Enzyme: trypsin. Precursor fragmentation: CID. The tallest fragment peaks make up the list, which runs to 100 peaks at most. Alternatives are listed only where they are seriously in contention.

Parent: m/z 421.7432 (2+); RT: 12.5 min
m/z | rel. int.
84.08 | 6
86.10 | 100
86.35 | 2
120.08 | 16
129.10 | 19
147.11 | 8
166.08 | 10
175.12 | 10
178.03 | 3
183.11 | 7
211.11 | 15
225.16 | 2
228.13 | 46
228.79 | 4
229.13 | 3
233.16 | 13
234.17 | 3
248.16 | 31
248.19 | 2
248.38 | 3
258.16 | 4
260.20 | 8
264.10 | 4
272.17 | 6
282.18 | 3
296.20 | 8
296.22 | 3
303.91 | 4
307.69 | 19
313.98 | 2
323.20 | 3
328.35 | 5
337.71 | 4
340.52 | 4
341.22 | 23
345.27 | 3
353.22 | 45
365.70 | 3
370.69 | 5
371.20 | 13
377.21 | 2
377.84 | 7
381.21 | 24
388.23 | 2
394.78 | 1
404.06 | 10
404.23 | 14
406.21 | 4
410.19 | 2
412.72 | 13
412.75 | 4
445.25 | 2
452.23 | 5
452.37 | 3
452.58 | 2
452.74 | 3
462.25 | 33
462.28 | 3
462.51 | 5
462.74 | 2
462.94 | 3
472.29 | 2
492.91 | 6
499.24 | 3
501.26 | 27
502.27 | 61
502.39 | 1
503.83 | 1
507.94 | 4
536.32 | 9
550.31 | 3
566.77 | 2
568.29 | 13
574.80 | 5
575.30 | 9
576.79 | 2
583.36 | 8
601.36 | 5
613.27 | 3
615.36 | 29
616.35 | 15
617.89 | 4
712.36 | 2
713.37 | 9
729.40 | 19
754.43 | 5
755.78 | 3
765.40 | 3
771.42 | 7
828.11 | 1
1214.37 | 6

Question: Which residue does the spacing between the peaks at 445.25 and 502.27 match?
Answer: The difference is 57.02, which corresponds to glycine (G), residue mass 57.02.

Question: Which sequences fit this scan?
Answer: LNLGGNVR - 99%

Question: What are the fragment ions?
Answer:
* 175.12 = y1
* 388.23 = y3
* 445.25 = y4
* 502.27 = y5
* 615.36 = y6
* 729.40 = y7
* 228.13 = b2
* 341.22 = b3
* 371.20 = y3-NH3
* 712.36 = y7-NH3
* 211.11 = b2-NH3
* 381.21 = b4-NH3
* 86.10 = L/I immonium

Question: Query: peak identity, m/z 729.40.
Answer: m/z 729.40 is assigned as y7, that is, the last 7 residues (NLGGNVR), charge 1+.

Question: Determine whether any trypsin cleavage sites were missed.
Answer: There are none.